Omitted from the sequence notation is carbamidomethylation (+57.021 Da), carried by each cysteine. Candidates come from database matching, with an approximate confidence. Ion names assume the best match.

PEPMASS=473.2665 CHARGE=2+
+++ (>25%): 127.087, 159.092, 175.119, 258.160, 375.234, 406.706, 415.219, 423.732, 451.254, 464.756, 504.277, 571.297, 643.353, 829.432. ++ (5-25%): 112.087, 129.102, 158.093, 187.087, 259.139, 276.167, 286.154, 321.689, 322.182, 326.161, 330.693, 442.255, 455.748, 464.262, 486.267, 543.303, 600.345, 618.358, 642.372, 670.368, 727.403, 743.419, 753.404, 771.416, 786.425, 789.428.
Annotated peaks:
* 112.087 = immonium R-17
* 158.093 = y1-17
* 159.092 = immonium W
* 175.119 = y1
* 258.160 = a2
* 259.139 = y2-17
* 276.167 = y2
* 286.154 = b2
* 321.689 = y5-18^2+
* 322.182 = y5-17^2+
* 330.693 = y5^2+
* 375.234 = y3
* 415.219 = y6-17^2+
* 423.732 = y6^2+
* 442.255 = b3
* 464.262 = p-18^2+
* 464.756 = p-17^2+
* 486.267 = y4-18
* 504.277 = y4
* 543.303 = a4
* 571.297 = b4
* 642.372 = y5-18
* 643.353 = y5-17
* 670.368 = b5
* 743.419 = a6
* 753.404 = b6-18
* 771.416 = b6
* 829.432 = y6-17
Best hit: VWREVTR
Assignment confidence: 99%
PTMs: none
Calculated mass: 944.5192 Da
Mass error: -0.8 ppm
Intensity explained: 77%
Backbone bonds with an ion: 6 of 6
Observed mass: 944.518 Da
Order not fixed by the main ion series: none

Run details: Experimental condition: run type: standard. Fragmentation: HCD. Source: synthetic peptides.